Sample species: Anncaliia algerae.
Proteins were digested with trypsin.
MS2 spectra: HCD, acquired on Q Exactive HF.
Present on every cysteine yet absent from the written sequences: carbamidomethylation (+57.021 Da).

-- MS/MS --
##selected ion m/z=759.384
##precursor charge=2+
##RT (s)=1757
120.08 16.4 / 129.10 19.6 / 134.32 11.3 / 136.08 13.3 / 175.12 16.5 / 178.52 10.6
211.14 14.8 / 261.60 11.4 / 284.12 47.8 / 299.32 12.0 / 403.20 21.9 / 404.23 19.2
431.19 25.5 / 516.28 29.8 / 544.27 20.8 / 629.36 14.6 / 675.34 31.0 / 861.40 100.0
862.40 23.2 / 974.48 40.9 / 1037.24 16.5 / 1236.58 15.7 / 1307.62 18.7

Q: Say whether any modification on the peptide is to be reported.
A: None to report.

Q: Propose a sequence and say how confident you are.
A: LPADFIGEGVDQTR
Chance of being right: 99%

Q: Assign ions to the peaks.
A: 861.40 y8+, 284.12 int(PAD), 974.48 y9+, 675.34 y6+, 516.28 a5+, 431.19 int(PADF), 544.27 b5+, 404.23 y3+, 1307.62 y12+, 175.12 y1+, 120.08 immonium F, 1236.58 y11+, 211.14 b2+